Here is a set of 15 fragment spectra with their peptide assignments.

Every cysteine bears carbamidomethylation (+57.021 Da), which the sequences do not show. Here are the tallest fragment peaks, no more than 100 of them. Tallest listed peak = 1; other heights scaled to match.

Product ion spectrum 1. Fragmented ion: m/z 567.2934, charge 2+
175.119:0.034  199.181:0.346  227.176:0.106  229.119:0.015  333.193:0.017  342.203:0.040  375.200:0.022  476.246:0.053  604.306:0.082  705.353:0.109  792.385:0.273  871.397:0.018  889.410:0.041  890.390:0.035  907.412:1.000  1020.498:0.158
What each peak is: 175.119 -> y1, 199.181 -> a2, 227.176 -> b2, 229.119 -> int LD, 342.203 -> b3, 375.200 -> y3, 476.246 -> y4, 604.306 -> y5, 705.353 -> y6, 792.385 -> y7, 889.410 -> y8-H2O, 890.390 -> y8-NH3, 907.412 -> y8, 1020.498 -> y9
Rank 1: LLDSTQTAER 99%

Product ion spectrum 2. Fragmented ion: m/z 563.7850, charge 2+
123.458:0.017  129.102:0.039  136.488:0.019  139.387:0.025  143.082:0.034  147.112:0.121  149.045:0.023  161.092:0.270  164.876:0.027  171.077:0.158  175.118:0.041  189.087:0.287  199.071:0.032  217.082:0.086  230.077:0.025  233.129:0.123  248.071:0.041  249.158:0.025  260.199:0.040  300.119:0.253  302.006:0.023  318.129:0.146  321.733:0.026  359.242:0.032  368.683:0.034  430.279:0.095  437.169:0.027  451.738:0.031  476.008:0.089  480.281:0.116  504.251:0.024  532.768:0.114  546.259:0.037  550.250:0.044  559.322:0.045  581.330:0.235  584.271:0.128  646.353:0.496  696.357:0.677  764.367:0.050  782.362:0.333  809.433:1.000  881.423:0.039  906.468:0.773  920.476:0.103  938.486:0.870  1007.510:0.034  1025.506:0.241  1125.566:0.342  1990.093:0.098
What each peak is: 129.102 -> y1-H2O, 147.112 -> y1, 161.092 -> a2, 171.077 -> b2-H2O, 189.087 -> b2, 199.071 -> int SE-H2O, 217.082 -> int SE, 260.199 -> y2, 300.119 -> b3-H2O, 318.129 -> b3, 437.169 -> int DTGY, 480.281 -> y4, 504.251 -> y9-H2O^2, 581.330 -> y5, 696.357 -> y6, 809.433 -> y7, 920.476 -> y8-H2O, 938.486 -> y8, 1007.510 -> y9-H2O, 1025.506 -> y9
Rank 1: TSEIDTGYIK 99%

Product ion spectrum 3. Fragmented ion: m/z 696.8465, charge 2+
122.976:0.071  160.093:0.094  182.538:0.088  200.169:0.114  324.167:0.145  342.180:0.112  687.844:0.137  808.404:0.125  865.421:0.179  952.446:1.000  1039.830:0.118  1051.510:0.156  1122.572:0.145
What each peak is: 324.167 -> b4-H2O, 342.180 -> b4, 687.844 -> prec-H2O^2, 808.404 -> y7, 865.421 -> y8, 952.446 -> y9, 1051.510 -> y10, 1122.572 -> y11
Rank 1: QAAAVSGGVEGYQR 90%

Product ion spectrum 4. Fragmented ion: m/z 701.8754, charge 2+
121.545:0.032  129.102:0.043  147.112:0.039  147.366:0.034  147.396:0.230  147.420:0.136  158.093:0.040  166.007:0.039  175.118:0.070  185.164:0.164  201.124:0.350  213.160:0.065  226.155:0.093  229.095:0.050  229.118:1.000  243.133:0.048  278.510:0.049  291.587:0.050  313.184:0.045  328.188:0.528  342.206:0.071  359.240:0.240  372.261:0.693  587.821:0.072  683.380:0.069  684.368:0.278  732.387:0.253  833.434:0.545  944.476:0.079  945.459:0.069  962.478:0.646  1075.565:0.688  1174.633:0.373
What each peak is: 129.102 -> y1-H2O, 147.112 -> y1, 185.164 -> int VL-CO, 201.124 -> a2, 213.160 -> int VL, 226.155 -> int PK, 229.118 -> b2, 243.133 -> int LE, 328.188 -> b3, 372.261 -> y3, 587.821 -> y11^2, 732.387 -> y7, 833.434 -> y8, 944.476 -> y9-H2O, 945.459 -> y9-NH3, 962.478 -> y9, 1075.565 -> y10, 1174.633 -> y11
Rank 1: VEVLETGTSDPKK 99%

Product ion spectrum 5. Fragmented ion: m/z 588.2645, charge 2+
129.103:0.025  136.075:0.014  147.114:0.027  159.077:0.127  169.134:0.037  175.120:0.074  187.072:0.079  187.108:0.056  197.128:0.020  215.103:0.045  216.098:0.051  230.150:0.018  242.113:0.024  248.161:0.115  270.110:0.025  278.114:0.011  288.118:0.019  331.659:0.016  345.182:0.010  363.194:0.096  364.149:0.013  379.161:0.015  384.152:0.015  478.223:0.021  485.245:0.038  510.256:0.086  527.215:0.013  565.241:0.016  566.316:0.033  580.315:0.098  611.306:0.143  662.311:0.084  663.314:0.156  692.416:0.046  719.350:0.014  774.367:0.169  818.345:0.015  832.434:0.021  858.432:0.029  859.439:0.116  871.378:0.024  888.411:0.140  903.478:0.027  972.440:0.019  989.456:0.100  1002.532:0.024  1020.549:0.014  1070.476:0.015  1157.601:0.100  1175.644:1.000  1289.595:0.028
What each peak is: 129.103 -> y1-H2O, 136.075 -> Imm-Y, 147.114 -> y1, 159.077 -> a2, 187.072 -> b2, 230.150 -> y2-H2O, 248.161 -> y2, 270.110 -> b3-H2O, 288.118 -> b3, 345.182 -> y3-H2O, 364.149 -> int TFD, 379.161 -> int TNY, 384.152 -> b4-H2O, 510.256 -> y4, 527.215 -> int YTFD, 611.306 -> y5, 774.367 -> y6, 871.378 -> y7-NH3, 888.411 -> y7, 972.440 -> y8-NH3, 989.456 -> y8
Rank 1: DATNYTFDTK 99%

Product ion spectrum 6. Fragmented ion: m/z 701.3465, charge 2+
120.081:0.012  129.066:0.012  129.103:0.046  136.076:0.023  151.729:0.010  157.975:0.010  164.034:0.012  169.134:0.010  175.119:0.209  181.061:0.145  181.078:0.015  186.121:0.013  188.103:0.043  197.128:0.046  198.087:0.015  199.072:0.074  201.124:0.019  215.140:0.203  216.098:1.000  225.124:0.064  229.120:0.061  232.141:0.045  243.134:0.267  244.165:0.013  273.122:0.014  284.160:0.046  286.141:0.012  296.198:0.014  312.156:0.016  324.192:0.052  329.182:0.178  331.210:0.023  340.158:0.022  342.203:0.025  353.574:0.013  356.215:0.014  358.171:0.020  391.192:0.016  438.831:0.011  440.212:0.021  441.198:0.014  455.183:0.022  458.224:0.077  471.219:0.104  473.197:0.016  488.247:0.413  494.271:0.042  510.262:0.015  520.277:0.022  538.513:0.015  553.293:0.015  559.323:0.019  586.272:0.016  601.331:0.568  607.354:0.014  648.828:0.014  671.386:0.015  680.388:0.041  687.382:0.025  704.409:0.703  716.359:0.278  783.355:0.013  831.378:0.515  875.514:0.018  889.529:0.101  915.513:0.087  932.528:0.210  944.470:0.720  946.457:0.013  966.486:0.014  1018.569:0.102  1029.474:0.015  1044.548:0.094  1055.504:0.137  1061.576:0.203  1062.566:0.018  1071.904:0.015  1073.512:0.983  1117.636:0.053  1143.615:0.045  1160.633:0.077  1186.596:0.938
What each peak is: 175.119 -> y1, 188.103 -> a2, 198.087 -> b2-H2O, 199.072 -> b2-NH3, 201.124 -> int LD-CO, 215.140 -> int IE-CO, 216.098 -> b2, 225.124 -> int IE-H2O, 229.120 -> int LD, 243.134 -> int IE, 273.122 -> y2-NH3, 312.156 -> b3-NH3, 329.182 -> b3, 356.215 -> int IEL, 391.192 -> y3, 440.212 -> b4-H2O, 441.198 -> b4-NH3, 458.224 -> b4, 471.219 -> y4-NH3, 488.247 -> y4, 553.293 -> b5-H2O, 601.331 -> y5, 648.828 -> y11-H2O^2, 716.359 -> y6, 783.355 -> b7-H2O, 831.378 -> y7, 944.470 -> y8, 1055.504 -> y9-H2O, 1073.512 -> y9, 1186.596 -> y10
Rank 1: SQIELDDLPTDR 99%

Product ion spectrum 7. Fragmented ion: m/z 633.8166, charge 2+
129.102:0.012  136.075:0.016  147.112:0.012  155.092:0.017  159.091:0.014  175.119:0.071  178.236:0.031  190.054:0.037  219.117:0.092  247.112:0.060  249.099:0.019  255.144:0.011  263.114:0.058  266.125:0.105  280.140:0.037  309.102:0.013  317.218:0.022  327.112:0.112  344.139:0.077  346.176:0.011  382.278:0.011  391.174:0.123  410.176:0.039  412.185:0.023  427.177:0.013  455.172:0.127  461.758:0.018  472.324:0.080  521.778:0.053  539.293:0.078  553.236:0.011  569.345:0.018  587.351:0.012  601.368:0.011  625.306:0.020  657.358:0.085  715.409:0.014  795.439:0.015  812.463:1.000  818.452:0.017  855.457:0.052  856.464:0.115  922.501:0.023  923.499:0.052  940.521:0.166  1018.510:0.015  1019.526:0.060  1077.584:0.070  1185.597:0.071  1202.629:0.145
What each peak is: 175.119 -> y1, 190.054 -> b1, 263.114 -> b2-CH4SO, 266.125 -> int HQ, 309.102 -> b2-H2O, 327.112 -> b2, 391.174 -> b3-CH4SO, 412.185 -> int PQDA, 427.177 -> a3, 455.172 -> b3, 461.758 -> y8-H2O^2, 472.324 -> y4, 539.293 -> y9^2, 569.345 -> y5-H2O, 587.351 -> y5, 625.306 -> prec-NH3^2, 715.409 -> y6, 795.439 -> y7-NH3, 812.463 -> y7, 923.499 -> y8-NH3, 940.521 -> y8, 1077.584 -> y9
Rank 1: (ac)-M(ox)HQPQDAIIR 99%

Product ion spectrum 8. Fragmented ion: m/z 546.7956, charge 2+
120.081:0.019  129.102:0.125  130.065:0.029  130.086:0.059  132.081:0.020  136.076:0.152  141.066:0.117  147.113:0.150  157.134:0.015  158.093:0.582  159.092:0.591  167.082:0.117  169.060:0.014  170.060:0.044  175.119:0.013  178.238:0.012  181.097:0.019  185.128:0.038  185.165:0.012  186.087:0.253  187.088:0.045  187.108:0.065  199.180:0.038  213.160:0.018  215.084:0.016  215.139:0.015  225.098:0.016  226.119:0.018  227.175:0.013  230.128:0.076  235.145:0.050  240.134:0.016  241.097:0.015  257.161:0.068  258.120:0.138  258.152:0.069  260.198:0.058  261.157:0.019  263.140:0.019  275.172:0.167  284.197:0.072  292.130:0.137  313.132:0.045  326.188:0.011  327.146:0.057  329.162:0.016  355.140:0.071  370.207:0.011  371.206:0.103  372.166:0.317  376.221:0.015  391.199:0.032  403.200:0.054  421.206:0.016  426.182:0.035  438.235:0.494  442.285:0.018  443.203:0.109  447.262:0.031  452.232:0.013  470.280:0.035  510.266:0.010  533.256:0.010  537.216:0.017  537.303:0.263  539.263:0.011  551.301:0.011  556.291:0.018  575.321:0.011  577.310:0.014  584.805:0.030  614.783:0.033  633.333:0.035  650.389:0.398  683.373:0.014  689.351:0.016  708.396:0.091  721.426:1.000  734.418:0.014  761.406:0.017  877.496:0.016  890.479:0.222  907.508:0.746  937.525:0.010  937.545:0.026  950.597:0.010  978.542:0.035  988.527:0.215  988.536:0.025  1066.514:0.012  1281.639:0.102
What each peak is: 129.102 -> y1-H2O, 130.086 -> y1-NH3, 136.076 -> Imm-Y, 147.113 -> y1, 157.134 -> int AL-CO, 158.093 -> a2, 159.092 -> Imm-W, 169.060 -> b2-NH3, 185.128 -> int AL, 185.165 -> int LV-CO, 186.087 -> b2, 213.160 -> int LV, 235.145 -> int VY-CO, 257.161 -> y2-H2O, 263.140 -> int VY, 275.172 -> y2, 284.197 -> int ALV, 292.130 -> int YQ, 329.162 -> int AWA, 355.140 -> b3-NH3, 371.206 -> int WAL, 372.166 -> b3, 376.221 -> int LVY, 391.199 -> int VYQ, 421.206 -> y3-NH3, 426.182 -> b4-NH3, 438.235 -> y3, 443.203 -> b4, 447.262 -> int ALVY, 470.280 -> int WALV, 537.303 -> y4, 539.263 -> b5-NH3, 556.291 -> b5, 650.389 -> y5, 721.426 -> y6, 890.479 -> y7-NH3, 907.508 -> y7, 978.542 -> y8
Rank 1: NAWALVYQK 99%

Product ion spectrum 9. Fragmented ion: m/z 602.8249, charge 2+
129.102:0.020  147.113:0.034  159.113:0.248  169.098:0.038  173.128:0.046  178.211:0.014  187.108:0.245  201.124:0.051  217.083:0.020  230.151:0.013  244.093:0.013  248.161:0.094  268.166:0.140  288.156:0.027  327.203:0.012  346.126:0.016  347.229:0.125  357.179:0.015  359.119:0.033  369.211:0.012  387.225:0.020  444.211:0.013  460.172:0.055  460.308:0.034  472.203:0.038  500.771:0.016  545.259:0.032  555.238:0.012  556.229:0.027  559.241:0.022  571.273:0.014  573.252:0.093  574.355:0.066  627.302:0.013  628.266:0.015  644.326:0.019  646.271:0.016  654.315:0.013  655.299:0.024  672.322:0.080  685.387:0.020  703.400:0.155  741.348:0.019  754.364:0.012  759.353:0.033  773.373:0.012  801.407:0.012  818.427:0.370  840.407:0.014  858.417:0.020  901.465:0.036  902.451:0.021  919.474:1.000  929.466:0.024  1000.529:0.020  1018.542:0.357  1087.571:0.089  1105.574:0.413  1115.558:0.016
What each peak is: 129.102 -> y1-H2O, 147.113 -> y1, 159.113 -> a2, 169.098 -> b2-H2O, 173.128 -> int VT-CO, 187.108 -> b2, 201.124 -> int VT, 217.083 -> int TD, 230.151 -> y2-H2O, 244.093 -> int EN, 248.161 -> y2, 268.166 -> b3-H2O, 288.156 -> int SVT, 327.203 -> int NIV, 346.126 -> int TDE, 347.229 -> y3, 357.179 -> int ENI, 359.119 -> int DEN, 369.211 -> b4-H2O, 387.225 -> b4, 472.203 -> int DENI, 500.771 -> y9-H2O^2, 574.355 -> y5, 685.387 -> y6-H2O, 703.400 -> y6, 801.407 -> y7-NH3, 818.427 -> y7, 840.407 -> b8-H2O, 858.417 -> b8, 901.465 -> y8-H2O, 902.451 -> y8-NH3, 919.474 -> y8, 1000.529 -> y9-H2O, 1018.542 -> y9, 1087.571 -> y10-H2O, 1105.574 -> y10
Rank 1: VSVTDENIVTK 99%

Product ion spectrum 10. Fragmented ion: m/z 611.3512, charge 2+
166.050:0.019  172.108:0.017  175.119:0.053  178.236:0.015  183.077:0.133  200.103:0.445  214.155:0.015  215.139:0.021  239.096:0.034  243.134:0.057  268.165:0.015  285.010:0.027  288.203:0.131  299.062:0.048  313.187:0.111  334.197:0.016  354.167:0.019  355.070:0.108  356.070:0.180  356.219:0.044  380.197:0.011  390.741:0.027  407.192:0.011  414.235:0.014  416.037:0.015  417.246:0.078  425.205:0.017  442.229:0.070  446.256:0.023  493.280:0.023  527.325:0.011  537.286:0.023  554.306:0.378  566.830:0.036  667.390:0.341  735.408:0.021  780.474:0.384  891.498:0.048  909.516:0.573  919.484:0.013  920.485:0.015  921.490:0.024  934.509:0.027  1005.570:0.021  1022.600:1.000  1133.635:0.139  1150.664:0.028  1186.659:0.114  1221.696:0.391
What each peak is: 172.108 -> a2, 175.119 -> y1, 183.077 -> b2-NH3, 200.103 -> b2, 215.139 -> int LE-CO, 243.134 -> int LE, 288.203 -> y2, 313.187 -> b3, 334.197 -> y5^2, 356.219 -> int LEL, 390.741 -> y6^2, 414.235 -> a4, 417.246 -> y3, 425.205 -> b4-NH3, 442.229 -> b4, 446.256 -> y7-H2O^2, 493.280 -> int ELLH, 554.306 -> y4, 566.830 -> y9-H2O^2, 667.390 -> y5, 780.474 -> y6, 891.498 -> y7-H2O, 909.516 -> y7, 1005.570 -> y8-NH3, 1022.600 -> y8, 1133.635 -> y9-NH3, 1150.664 -> y9, 1221.696 -> prec
Rank 1: AQLELLHELR 99%

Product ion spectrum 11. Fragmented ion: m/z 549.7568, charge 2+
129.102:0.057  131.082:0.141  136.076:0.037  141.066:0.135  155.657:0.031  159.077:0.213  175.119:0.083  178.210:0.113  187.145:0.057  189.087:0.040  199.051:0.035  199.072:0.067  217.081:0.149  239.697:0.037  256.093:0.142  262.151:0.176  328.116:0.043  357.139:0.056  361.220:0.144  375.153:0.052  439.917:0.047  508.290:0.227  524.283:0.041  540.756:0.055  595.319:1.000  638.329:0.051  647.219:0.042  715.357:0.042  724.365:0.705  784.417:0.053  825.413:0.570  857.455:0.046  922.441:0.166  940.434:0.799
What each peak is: 131.082 -> a2, 141.066 -> b2-H2O, 159.077 -> b2, 175.119 -> y1, 189.087 -> int TD-CO, 199.072 -> int TD-H2O, 217.081 -> int TD, 256.093 -> b3-H2O, 262.151 -> y2, 357.139 -> b4-H2O, 361.220 -> y3, 375.153 -> b4, 508.290 -> y4, 540.756 -> prec-H2O^2, 595.319 -> y5, 724.365 -> y6, 825.413 -> y7, 940.434 -> y8
Rank 1: GTDTESFVSR 99%

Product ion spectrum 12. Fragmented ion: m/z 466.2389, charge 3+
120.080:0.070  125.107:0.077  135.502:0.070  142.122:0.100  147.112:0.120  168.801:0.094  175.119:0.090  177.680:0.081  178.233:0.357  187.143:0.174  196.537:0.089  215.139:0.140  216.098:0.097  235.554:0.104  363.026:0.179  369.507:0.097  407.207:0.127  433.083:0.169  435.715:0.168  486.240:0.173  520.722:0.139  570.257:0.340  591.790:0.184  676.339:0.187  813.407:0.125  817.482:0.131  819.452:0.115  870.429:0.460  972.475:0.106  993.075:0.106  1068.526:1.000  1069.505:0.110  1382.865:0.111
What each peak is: 175.119 -> y1, 187.143 -> a2, 215.139 -> b2, 216.098 -> int TN, 407.207 -> y6^2, 435.715 -> y7^2, 486.240 -> y8^2, 591.790 -> y10^2, 676.339 -> y5, 813.407 -> y6, 870.429 -> y7, 1068.526 -> y9
Rank 1: LTNPTGHEMQLR 99%

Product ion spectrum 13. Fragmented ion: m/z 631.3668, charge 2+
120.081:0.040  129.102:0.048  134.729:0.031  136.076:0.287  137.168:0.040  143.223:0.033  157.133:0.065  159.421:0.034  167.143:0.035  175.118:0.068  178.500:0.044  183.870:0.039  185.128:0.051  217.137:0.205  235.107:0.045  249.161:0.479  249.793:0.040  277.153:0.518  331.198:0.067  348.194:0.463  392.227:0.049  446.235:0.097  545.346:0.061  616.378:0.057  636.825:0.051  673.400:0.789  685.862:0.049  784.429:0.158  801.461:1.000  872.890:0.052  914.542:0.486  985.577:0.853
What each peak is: 136.076 -> Imm-Y, 157.133 -> int AL-CO, 175.118 -> y1, 185.128 -> int AL, 235.107 -> int YA, 249.161 -> a2, 277.153 -> b2, 348.194 -> b3, 392.227 -> y8-H2O^2, 545.346 -> y5, 616.378 -> y6, 673.400 -> y7, 784.429 -> y8-NH3, 801.461 -> y8, 914.542 -> y9, 985.577 -> y10
Rank 1: LYALQGALGSLR 99%

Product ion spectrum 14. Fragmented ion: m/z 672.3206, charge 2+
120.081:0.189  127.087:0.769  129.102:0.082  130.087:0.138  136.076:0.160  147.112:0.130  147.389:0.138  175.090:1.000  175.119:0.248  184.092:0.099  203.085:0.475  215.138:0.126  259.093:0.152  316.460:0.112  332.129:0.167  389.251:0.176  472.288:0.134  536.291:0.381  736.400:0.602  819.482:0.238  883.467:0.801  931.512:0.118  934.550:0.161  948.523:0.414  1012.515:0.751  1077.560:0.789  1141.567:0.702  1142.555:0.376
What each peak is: 120.081 -> Imm-F, 175.090 -> a2, 175.119 -> y1, 203.085 -> b2, 215.138 -> int TL, 259.093 -> int EE, 332.129 -> b3, 389.251 -> y3, 472.288 -> y4-CH4SO, 536.291 -> y4, 736.400 -> y6, 883.467 -> y7, 948.523 -> y8-CH4SO, 1012.515 -> y8, 1077.560 -> y9-CH4SO, 1141.567 -> y9
Rank 1: AMEEFSIM(ox)TLR 99%

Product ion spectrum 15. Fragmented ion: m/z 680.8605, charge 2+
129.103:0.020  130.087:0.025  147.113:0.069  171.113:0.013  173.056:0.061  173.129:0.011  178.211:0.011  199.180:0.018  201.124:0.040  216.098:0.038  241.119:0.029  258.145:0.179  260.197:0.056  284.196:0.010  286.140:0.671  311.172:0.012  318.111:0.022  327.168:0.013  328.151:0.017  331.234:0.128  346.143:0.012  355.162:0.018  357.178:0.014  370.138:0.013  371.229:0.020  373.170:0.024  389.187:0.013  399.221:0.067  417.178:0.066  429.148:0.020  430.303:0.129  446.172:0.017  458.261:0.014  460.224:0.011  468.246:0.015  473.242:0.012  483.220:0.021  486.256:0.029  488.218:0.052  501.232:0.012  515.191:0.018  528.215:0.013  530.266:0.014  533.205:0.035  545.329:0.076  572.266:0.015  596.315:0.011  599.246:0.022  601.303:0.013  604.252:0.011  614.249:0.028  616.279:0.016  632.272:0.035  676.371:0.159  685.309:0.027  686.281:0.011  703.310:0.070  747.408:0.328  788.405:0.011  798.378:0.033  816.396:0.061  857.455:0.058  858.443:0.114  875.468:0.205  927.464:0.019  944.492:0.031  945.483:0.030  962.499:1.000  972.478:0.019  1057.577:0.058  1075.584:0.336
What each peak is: 129.103 -> y1-H2O, 130.087 -> y1-NH3, 147.113 -> y1, 171.113 -> int GL, 173.056 -> b2, 173.129 -> int LS-CO, 201.124 -> int LS, 216.098 -> int SQ, 258.145 -> a3, 260.197 -> y2, 284.196 -> int GLL, 286.140 -> b3, 318.111 -> int AMD, 331.234 -> y3, 346.143 -> int MDV, 371.229 -> a4, 399.221 -> b4, 417.178 -> int AMDV, 430.303 -> y4, 446.172 -> int QAMD, 458.261 -> a5, 468.246 -> b5-H2O, 473.242 -> y9-NH3^2, 486.256 -> b5, 545.329 -> y5, 676.371 -> y6, 747.408 -> y7, 798.378 -> b8-H2O, 816.396 -> b8, 857.455 -> y8-H2O, 858.443 -> y8-NH3, 875.468 -> y8, 944.492 -> y9-H2O, 962.499 -> y9, 1057.577 -> y10-H2O, 1075.584 -> y10
Rank 1: DGLLSQAMDVAIK 99%

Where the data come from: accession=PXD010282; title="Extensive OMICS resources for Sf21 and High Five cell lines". Organisms in this study: Spodoptera frugiperda and Trichoplusia ni. Proteolysis: trypsin. Charge deconvolution was applied to those fragments whose charge was readable.